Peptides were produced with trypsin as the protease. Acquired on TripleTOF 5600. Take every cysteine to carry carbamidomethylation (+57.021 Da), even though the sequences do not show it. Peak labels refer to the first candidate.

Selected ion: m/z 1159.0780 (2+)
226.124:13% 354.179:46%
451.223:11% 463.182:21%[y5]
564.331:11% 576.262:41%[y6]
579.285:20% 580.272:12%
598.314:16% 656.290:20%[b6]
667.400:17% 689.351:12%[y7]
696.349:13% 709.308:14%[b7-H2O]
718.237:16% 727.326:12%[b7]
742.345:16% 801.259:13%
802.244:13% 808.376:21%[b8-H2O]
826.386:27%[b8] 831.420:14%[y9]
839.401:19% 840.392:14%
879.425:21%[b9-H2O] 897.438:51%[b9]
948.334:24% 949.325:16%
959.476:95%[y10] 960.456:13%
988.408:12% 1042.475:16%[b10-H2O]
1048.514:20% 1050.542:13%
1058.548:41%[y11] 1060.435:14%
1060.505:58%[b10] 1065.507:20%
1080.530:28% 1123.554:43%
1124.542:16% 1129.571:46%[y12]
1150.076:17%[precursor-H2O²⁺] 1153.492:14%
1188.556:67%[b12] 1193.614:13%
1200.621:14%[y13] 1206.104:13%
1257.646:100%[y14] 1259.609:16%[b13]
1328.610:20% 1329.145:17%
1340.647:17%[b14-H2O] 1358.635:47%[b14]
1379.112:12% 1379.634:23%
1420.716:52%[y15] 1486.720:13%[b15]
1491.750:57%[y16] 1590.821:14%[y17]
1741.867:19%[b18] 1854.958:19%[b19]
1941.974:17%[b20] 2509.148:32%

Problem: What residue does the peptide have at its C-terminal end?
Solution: Asparagine (N).

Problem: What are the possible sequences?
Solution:
* SINPDEAVAYGAAVQAAILSGEGN - fairly confident

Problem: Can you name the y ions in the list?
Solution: y5, y6, y7, y9, y10, y11, y12, y13, y14, y15, y16 and y17.

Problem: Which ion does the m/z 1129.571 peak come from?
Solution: The peak at m/z 1129.571 comes from y12, that is, the last 12 residues (AVQAAILSGEGN), charge 1+.